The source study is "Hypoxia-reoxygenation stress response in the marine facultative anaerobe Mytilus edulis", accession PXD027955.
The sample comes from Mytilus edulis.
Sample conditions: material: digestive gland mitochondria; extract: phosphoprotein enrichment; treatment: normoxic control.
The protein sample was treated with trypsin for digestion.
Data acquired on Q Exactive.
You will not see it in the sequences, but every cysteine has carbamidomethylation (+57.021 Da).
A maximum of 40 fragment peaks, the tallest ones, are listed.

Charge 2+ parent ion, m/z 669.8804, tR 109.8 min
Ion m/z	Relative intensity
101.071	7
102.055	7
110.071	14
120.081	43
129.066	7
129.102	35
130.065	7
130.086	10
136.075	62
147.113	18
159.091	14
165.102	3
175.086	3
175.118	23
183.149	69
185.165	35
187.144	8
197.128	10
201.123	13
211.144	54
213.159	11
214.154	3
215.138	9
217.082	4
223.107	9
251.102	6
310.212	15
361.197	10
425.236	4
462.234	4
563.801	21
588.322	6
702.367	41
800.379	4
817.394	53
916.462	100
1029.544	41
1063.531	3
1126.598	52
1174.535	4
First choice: VLPLVDNNIWR [99%]
Elemental formula: C62H99N17O16 | Calculated monoisotopic mass: 1337.7456 Da | Precursor error: +0.5 ppm | Intensity explained: 65% | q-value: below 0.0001 | From protein: SLC35C1 (MEDL_7325, A0A8S3Q6Q8)
Explained peaks:
- 159.091: W immonium
- 175.118: y1
- 183.149: LP-CO internal
- 185.165: a2
- 211.144: LP internal
- 213.159: b2
- 310.212: b3
- 361.197: y2
- 425.236: PLVD internal
- 563.801: y9(2+)
- 588.322: y4
- 702.367: y5
- 817.394: y6
- 916.462: y7
- 1029.544: y8
- 1126.598: y9